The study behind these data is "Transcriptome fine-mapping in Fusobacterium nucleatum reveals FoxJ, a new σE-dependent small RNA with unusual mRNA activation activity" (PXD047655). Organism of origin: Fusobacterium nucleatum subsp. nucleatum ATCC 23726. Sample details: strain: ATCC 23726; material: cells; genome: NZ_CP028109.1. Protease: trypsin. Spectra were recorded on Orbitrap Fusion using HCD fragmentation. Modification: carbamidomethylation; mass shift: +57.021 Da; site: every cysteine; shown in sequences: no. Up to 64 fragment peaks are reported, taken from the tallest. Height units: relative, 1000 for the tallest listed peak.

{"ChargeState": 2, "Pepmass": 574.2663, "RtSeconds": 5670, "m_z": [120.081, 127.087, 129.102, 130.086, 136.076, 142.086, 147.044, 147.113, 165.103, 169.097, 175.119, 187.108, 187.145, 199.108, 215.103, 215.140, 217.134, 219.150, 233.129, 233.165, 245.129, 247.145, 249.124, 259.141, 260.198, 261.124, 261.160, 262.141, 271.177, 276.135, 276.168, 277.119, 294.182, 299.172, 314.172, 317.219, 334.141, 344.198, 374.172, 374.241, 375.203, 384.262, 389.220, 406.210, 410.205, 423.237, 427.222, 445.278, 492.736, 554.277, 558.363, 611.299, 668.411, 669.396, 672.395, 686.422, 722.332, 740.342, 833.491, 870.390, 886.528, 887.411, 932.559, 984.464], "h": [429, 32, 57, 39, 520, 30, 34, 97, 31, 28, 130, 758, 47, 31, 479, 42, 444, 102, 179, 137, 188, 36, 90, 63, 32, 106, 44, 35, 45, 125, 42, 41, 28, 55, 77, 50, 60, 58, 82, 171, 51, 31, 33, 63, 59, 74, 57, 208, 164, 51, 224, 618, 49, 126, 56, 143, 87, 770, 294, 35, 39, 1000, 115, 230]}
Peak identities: [(175.119, "y1"), (276.168, "y2"), (423.237, "y3"), (554.277, "y4"), (611.299, "y5"), (740.342, "y6"), (887.411, "y7"), (984.464, "y8"), (492.736, "y8(2+)"), (261.124, "b2"), (259.141, "y2-NH3"), (406.210, "y3-NH3"), (722.332, "y6-H2O"), (870.390, "y7-NH3"), (233.129, "a2"), (217.134, "int(PF-CO)"), (245.129, "int(PF)"), (249.124, "int(FT)"), (277.119, "int(FE)"), (334.141, "int(FEG)"), (374.172, "int(PFE)"), (120.081, "imm(F)"), (136.076, "imm(Y)")]
Best match: YPFEGMFTR (prob. 99%)
Modifications: none; Calculated monoisotopic mass: 1146.5168 Da; Error: +1.1 ppm; Cleavages seen: 8 of 8; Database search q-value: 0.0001; Taxon: Fusobacterium nucleatum; Observed mass: 1146.518 Da; Residues whose order the peaks leave open: none